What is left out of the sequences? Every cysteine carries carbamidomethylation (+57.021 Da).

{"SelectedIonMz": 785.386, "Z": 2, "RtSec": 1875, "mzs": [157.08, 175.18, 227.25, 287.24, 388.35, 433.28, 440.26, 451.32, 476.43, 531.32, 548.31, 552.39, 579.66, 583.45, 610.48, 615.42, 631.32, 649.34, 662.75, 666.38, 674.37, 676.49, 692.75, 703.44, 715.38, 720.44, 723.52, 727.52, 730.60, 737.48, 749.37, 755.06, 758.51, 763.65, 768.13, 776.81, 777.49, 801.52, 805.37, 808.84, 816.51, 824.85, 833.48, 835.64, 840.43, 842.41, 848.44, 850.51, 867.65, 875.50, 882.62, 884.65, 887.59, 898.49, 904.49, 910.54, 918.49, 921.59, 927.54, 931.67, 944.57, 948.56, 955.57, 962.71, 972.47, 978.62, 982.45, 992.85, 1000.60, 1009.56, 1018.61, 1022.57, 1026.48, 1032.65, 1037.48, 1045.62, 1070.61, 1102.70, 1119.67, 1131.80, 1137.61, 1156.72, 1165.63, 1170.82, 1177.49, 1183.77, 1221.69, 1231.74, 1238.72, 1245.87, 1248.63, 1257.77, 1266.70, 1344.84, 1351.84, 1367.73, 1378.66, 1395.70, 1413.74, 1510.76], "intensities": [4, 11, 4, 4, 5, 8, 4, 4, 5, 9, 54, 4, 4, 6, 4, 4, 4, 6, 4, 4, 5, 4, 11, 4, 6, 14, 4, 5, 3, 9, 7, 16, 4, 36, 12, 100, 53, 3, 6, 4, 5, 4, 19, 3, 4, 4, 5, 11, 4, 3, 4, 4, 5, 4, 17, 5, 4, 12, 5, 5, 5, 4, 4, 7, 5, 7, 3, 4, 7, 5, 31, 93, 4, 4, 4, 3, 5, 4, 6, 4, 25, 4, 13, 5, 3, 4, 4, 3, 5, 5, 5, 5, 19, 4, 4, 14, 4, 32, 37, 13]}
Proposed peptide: RFEDTALANFTER (0.99)
Formula: C68H104N20O23; Share of listed intensity explained: 57%; Backbone bonds with an ion: 10 of 12; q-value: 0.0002; Residues whose order the peaks leave open: F2-E3, T11-E12
Marked peaks: 175.18 (y1), 433.28 (b3), 531.32 (b4-NH3), 548.31 (b4), 552.39 (y4), 631.32 (b5-H2O), 666.38 (y5), 703.44 (b6-NH3), 720.44 (b6), 737.48 (y6), 776.81 (prec-H2O 2+), 816.51 (b7-NH3), 833.48 (b7), 850.51 (y7), 887.59 (b8-NH3), 904.49 (b8), 921.59 (y8), 1000.60 (b9-H2O), 1018.61 (b9), 1022.57 (y9), 1119.67 (y10-H2O), 1137.61 (y10), 1165.63 (b10), 1238.72 (a11), 1266.70 (y11 or b11), 1367.73 (a12), 1378.66 (b12-NH3), 1395.70 (b12), 1413.74 (y12)

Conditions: The sample: run type: fraction series; organism: Candidatus Nanohaloarchaeum antarcticus with Halorubrum lacusprofundi (enrichment co-culture); material: cells (whole cell protein extract); extract: SDS-PAGE gel slice, in-gel trypsin digest; fraction: gel slice 52-95 kDa. Protease: trypsin. Run on Orbitrap Fusion Lumos. The fragment scans are low resolution (about ±0.5 m/z).